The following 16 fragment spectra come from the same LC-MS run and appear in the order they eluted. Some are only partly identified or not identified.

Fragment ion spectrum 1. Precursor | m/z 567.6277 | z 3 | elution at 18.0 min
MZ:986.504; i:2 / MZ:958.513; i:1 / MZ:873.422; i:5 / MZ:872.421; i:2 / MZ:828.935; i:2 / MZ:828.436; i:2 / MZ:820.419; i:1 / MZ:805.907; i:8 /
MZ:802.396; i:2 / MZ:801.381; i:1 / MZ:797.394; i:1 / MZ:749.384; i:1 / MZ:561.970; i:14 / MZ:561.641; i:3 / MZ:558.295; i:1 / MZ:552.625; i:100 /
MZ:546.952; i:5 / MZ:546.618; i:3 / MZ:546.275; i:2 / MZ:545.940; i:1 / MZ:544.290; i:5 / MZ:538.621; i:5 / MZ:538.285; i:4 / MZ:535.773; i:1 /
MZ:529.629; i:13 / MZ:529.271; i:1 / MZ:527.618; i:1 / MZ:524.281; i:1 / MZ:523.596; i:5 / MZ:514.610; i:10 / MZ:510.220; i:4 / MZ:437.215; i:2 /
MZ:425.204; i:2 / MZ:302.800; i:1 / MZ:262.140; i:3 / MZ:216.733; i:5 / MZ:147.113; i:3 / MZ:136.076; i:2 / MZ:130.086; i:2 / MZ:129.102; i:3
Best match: no reliable match

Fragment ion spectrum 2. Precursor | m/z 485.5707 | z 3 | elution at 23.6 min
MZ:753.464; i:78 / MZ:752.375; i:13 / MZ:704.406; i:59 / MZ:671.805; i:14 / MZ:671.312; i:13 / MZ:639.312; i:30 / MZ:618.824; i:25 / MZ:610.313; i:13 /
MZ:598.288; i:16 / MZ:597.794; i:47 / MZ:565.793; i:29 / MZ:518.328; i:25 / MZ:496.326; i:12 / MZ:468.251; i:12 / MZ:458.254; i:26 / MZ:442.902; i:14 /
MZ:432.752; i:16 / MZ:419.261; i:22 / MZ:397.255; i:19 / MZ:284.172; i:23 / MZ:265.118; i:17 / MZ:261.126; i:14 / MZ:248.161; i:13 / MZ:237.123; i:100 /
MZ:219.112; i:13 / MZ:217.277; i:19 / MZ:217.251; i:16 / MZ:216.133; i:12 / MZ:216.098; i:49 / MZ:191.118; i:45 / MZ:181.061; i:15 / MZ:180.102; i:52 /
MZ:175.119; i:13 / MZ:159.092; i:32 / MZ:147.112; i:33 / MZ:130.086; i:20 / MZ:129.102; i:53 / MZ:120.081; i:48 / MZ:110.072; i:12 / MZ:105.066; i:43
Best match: LM[Oxidation]LM[Oxidation]SRNEEATK (good)
What each peak is:
129.10 y1-H2O
130.09 y1-NH3
147.11 y1
248.16 y2
261.13 b2
565.79 y10-CH4SO++
597.79 y10++
639.31 y11-CH4SO++
671.31 y11++

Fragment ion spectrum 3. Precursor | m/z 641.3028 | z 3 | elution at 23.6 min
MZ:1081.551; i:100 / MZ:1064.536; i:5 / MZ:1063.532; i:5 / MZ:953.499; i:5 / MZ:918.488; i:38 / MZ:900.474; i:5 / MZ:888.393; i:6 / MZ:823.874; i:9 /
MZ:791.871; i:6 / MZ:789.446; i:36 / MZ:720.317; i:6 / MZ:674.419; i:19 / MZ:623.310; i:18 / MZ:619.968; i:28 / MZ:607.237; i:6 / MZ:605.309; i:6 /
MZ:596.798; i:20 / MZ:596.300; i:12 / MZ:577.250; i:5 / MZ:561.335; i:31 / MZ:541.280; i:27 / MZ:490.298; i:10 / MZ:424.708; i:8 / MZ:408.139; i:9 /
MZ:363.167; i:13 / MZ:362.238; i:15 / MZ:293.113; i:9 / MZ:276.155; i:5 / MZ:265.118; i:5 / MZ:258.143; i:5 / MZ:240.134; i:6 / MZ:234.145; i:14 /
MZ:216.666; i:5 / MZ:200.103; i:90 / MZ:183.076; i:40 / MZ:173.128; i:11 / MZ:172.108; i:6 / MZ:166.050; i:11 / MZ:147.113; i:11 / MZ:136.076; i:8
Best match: LRIAM[Oxidation]ENDDGRTEEEK (tentative)
What each peak is:
147.11 y1
258.14 y2-H2O
276.16 y2
424.71 y7++
619.97 prec-CH4SO+++
823.87 b14++
888.39 b15++
Probably co-isolated: AQYEDIAQKSK (2+), giving b2 200.10, y2 234.15, y3 362.24, b3 363.17, y4 490.30, y5 561.34, b5 607.24, y6 674.42, b6 720.32, y7 789.45, y8 918.49, y9 1081.55

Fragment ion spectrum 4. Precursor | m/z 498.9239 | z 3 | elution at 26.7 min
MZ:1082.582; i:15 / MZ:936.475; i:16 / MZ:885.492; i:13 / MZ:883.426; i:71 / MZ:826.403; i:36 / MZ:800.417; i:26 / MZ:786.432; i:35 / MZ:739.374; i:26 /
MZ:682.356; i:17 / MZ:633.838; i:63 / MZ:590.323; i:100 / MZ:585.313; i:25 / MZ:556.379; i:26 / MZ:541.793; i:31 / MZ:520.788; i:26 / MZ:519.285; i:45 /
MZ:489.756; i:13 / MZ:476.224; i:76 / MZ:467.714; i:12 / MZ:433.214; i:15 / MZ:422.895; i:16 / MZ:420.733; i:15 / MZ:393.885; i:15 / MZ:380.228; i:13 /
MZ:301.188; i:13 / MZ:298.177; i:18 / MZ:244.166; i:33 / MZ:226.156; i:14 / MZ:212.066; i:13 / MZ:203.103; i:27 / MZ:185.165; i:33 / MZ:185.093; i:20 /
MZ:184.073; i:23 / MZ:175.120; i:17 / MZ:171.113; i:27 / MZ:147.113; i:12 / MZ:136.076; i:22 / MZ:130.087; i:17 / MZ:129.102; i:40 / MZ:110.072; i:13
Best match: NNPESLPQHFRR (good)
What each peak is:
110.07 imm. H
175.12 y1
212.07 b2-NH3
420.73 y6++
422.90 y10+++
520.79 y8++
585.31 y9++
633.84 y10++
Probably co-isolated: IGSGYSGTVR (2+), giving b2 171.11, y5 519.29, y6 682.36, y7 739.37, y8 826.40, y9 883.43

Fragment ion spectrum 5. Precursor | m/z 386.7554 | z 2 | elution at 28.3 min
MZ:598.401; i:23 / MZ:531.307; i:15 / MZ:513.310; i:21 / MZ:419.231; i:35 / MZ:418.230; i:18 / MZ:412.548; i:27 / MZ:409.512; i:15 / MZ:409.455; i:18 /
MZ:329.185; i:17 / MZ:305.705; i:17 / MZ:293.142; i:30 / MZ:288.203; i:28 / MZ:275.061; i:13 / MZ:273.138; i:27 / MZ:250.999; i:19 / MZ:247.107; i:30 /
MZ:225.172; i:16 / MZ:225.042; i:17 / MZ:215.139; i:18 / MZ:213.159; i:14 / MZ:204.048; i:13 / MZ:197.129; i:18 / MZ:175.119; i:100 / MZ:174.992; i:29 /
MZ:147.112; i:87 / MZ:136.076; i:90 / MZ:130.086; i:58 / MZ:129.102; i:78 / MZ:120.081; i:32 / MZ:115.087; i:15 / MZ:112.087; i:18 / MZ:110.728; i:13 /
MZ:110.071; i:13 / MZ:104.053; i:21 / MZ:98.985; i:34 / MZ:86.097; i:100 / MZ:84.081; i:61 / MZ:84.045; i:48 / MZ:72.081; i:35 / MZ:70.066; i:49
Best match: no confident match

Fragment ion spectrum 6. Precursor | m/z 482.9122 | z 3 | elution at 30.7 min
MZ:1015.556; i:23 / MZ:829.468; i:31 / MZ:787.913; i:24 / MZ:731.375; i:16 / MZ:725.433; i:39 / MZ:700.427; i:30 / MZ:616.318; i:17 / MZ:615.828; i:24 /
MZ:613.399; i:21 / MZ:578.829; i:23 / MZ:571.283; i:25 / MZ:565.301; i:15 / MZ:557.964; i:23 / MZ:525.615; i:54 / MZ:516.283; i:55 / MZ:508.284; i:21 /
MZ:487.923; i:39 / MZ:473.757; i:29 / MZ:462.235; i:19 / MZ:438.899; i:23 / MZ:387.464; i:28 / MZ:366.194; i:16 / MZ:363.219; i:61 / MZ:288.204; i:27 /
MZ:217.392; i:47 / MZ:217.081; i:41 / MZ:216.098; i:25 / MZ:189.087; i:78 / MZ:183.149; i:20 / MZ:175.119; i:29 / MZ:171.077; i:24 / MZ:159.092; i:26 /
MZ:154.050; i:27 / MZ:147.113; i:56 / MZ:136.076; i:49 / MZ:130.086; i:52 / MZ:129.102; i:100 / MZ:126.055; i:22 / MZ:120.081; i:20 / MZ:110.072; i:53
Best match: SETNWESPKQIK (firm)
What each peak is:
129.10 y1-H2O
130.09 y1-NH3
147.11 y1
159.09 imm. W
189.09 a2
217.08 b2
508.28 y8++
565.30 y9++
613.40 y5
615.83 y10++
700.43 y6
829.47 y7
1015.56 y8

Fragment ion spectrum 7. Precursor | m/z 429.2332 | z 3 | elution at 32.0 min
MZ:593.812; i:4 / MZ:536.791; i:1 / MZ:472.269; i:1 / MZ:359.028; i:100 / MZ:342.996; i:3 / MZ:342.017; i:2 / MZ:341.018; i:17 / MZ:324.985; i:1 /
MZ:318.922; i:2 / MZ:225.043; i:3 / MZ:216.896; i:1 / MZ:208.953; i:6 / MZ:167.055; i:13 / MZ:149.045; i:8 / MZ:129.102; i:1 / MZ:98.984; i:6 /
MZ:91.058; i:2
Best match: VNELREELQR (good)
What each peak is:
472.27 y7++
536.79 y8++
593.81 y9++

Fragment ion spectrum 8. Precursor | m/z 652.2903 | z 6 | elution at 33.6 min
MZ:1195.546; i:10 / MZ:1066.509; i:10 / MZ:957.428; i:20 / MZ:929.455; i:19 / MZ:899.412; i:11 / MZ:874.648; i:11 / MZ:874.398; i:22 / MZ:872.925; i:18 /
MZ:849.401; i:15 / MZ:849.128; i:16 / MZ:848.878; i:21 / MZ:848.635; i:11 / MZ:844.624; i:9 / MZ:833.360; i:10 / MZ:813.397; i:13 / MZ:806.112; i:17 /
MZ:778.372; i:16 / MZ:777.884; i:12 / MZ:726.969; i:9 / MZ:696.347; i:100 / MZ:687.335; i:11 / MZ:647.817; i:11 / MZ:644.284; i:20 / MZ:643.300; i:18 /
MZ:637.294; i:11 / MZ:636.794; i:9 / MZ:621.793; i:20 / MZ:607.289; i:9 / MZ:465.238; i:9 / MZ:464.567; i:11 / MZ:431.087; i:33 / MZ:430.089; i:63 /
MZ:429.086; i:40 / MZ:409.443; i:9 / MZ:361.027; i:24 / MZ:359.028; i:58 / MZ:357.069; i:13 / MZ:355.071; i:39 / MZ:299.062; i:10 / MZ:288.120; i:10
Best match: SAEETGDARPETAM[Oxidation]DHEHMTAAYPVEHSQLETHSK (speculative); SAEETGDARPETAMDHEHM[Oxidation]TAAYPVEHSQLETHSK (speculative)
The fragments leave the site open.
What each peak is under the best match:
288.12 b3
464.57 y12+++
465.24 y8++
647.82 y11++
687.34 y12-H2O++
696.35 y12++
777.88 y13++
813.40 y14++
929.46 y8
1066.51 y9

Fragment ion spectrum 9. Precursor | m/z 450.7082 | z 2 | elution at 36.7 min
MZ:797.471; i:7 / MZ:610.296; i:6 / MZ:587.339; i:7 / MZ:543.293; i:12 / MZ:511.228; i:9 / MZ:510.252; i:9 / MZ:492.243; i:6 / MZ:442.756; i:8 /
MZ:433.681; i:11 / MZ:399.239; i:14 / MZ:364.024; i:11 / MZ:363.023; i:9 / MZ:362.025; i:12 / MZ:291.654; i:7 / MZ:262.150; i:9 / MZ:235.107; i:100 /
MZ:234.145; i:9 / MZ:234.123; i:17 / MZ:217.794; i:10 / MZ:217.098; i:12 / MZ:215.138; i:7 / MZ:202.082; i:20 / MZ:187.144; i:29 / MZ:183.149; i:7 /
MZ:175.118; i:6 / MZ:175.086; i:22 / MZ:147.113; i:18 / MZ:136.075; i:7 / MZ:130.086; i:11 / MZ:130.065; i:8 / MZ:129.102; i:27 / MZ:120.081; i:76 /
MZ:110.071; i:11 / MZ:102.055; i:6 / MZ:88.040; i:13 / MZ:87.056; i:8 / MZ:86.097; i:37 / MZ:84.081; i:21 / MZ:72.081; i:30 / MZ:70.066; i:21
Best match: NFEEFSK (fair)
What each peak is:
84.08 imm. K-NH3
87.06 a1
102.06 imm. E
120.08 imm. F
129.10 y1-H2O
130.09 y1-NH3
147.11 y1
234.12 a2
234.15 y2
492.24 y4-H2O
510.25 y4

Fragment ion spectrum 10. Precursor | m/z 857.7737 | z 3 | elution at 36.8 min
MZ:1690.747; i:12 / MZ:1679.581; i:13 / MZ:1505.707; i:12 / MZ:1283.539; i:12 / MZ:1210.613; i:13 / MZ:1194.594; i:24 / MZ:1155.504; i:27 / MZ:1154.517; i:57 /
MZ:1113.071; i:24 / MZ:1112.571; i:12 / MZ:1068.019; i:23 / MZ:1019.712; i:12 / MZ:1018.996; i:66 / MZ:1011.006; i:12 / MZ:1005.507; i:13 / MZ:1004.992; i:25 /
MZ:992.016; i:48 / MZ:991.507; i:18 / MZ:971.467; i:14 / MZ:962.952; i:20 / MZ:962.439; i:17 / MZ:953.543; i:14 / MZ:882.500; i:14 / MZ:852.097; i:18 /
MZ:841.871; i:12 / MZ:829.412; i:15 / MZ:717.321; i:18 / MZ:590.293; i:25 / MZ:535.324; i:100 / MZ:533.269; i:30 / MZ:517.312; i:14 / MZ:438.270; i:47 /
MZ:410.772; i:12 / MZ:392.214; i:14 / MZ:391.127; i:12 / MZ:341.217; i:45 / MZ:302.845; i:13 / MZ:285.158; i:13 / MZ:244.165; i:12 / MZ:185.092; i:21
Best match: SPYGKGPPFNQERGPSSHLPPPPK (good)
What each peak is:
185.09 b2
244.17 y2
341.22 y3
438.27 y4
533.27 b5
535.32 y5
590.29 b6
852.10 prec-NH3+++
991.51 y18++
1011.01 y19-H2O++
1019.00 b19++
1112.57 y21++
1113.07 y21++ isotope

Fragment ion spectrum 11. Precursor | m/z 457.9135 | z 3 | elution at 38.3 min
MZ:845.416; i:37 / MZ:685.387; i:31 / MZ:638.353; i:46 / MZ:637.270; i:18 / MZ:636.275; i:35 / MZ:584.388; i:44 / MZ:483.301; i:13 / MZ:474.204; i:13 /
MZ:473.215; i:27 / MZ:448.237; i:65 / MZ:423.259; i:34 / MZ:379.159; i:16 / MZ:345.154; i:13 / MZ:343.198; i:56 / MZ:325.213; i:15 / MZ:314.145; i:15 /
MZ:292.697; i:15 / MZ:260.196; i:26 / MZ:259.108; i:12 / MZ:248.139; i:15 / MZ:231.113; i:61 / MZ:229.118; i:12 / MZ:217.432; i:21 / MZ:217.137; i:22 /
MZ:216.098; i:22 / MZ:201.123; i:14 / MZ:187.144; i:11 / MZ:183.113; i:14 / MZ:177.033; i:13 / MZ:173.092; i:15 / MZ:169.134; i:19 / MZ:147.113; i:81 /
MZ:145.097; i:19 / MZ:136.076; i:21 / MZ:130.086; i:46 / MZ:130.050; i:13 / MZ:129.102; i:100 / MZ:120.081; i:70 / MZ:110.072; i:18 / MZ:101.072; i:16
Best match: no peptide assigned

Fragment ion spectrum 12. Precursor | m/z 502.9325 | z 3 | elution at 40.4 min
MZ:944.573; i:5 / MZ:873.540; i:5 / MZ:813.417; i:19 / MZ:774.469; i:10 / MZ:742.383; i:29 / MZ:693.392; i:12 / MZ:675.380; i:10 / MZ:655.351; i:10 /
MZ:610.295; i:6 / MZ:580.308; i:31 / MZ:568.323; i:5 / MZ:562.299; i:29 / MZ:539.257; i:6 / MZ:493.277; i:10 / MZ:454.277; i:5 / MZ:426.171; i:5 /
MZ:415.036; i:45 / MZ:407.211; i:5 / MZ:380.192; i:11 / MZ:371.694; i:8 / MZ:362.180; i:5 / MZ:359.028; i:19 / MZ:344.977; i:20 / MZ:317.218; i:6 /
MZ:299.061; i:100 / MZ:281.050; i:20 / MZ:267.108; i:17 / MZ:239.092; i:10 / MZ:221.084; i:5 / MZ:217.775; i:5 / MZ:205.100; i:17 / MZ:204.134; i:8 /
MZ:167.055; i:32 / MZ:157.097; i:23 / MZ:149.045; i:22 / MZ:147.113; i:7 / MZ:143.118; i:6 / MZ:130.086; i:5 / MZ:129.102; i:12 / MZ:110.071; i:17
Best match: TMNSEAVSGLKIEK (good)
What each peak is:
129.10 y1-H2O
130.09 y1-NH3
147.11 y1
205.10 a2
774.47 y7
873.54 y8
944.57 y9
Probably co-isolated: HELLSLASSNHLGK (3+), giving y2 204.13, b2 267.11, y3 317.22, b3 380.19, y4 454.28, b4 493.28, y5 568.32, b5 580.31, y6 655.35, b6 693.39, y7 742.38, y8 813.42

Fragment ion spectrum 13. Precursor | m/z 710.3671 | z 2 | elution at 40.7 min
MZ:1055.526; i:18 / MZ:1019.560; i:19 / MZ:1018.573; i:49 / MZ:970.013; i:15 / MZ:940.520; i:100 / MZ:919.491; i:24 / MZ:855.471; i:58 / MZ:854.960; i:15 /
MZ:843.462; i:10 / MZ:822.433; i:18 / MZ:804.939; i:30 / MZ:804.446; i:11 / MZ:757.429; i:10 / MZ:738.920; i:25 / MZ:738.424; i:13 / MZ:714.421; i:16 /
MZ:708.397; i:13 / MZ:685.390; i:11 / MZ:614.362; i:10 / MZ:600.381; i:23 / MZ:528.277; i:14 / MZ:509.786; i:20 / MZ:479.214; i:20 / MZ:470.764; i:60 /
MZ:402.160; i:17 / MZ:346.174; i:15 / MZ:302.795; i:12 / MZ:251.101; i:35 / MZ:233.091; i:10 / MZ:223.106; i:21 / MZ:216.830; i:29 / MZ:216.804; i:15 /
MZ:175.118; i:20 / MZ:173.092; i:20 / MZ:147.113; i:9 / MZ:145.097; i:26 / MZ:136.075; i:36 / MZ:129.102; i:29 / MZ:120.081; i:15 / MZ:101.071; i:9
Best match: TANDPVNYLERK (fair)
What each peak is:
129.10 y1-H2O
136.08 imm. Y
145.10 a2
147.11 y1
173.09 b2
402.16 b4
509.79 y8++
708.40 y5
804.45 y6-H2O
822.43 y6
1018.57 y8

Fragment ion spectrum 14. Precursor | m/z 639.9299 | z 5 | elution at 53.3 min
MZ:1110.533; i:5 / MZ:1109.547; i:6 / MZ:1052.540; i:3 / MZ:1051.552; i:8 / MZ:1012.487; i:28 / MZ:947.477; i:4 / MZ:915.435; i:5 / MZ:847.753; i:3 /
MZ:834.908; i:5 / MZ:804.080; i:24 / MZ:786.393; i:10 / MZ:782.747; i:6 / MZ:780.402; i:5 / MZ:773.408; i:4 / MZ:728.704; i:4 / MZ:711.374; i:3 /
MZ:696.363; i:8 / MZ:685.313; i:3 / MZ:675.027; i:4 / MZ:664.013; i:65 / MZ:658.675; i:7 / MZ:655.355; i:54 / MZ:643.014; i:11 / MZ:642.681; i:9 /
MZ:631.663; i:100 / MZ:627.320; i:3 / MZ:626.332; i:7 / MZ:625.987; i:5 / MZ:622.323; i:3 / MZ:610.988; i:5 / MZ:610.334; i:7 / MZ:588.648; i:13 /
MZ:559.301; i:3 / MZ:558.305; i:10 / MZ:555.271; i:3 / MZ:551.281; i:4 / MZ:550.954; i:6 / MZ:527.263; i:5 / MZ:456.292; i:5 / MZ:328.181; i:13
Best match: VLM[Oxidation]GRVPDRGGRPNEIEPPPPEMPPWQK (good)
What each peak is:
328.18 y5++
550.95 b15+++
555.27 y9++
558.31 y4
588.65 b16+++
631.66 b17+++
655.36 y5
664.01 b18+++
696.36 b19+++
786.39 y6
804.08 b22+++
847.75 b23+++
915.44 y7
1012.49 y8
1109.55 y9

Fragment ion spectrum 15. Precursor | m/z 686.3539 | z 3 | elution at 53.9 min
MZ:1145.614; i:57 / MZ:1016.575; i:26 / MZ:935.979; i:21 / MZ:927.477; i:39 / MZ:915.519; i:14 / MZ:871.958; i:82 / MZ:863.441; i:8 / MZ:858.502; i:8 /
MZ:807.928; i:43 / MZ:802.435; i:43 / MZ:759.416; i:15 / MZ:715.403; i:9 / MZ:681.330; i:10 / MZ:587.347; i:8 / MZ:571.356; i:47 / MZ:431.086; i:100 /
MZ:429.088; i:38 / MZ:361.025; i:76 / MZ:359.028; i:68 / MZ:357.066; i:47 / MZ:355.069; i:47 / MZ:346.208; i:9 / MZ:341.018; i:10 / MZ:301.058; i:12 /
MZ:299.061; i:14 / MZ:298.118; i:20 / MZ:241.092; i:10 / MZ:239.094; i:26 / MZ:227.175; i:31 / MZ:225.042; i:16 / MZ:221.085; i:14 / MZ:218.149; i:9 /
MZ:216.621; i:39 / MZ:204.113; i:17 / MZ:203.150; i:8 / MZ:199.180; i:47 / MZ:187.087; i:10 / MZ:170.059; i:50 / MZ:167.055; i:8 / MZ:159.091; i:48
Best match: unassigned

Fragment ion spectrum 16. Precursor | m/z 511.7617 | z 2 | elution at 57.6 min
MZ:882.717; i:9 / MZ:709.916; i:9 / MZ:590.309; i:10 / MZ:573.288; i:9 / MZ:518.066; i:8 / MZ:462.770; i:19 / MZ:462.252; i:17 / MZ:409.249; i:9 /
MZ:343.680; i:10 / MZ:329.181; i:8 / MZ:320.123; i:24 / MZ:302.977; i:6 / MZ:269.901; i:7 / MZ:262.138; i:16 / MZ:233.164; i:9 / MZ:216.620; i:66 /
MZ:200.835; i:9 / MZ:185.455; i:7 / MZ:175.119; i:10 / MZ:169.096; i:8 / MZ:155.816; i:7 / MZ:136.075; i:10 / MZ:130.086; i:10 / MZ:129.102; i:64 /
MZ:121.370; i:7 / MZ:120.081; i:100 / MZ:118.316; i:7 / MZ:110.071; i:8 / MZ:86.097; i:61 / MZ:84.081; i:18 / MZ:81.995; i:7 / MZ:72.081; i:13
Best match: no confident match

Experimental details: Species of origin: Mus musculus. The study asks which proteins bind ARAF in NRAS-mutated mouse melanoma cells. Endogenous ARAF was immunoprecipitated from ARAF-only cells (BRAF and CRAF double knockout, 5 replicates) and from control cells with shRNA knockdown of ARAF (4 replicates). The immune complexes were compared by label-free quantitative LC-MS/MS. Digestion: trypsin. The spectra come from Q Exactive HF-X, and fragmentation was by HCD.